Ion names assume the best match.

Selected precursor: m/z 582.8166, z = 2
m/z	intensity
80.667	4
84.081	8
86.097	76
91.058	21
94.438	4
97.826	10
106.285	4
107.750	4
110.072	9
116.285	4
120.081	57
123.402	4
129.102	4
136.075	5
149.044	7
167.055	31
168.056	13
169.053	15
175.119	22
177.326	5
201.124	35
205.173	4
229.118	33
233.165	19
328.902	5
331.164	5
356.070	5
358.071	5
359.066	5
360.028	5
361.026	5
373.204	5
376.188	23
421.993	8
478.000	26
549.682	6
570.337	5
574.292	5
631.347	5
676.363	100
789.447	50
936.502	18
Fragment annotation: 175.119 y1, 676.363 y6, 789.447 y7, 229.118 b2, 376.188 b3, 201.124 a2, 86.097 imm. L/I, 120.081 imm. F
Sequence: DLFIGTTLER
Probability: 0.90
Modifications: none
Precursor mass error: +0.0 ppm
Matched intensity: 58%
Backbone bonds with an ion: 4 of 9
Residues the ladder does not order: D1-L2, G5-E9

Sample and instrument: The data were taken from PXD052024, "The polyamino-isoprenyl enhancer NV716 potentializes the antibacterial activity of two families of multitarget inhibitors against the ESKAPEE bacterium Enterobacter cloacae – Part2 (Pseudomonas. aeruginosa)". Origin (species): Pseudomonas aeruginosa BWHPSA046. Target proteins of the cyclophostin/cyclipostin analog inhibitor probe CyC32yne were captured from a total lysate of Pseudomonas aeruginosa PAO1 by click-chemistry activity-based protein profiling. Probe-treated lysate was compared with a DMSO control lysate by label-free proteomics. Conditions of this sample: strain: PAO1; material: total cell lysate; extract: streptavidin enrichment of desthiobiotin-clicked proteins. The digestion used trypsin. Which instrument? Q Exactive Plus. Where isotope peaks gave a fragment's charge, it was converted to its singly charged m/z.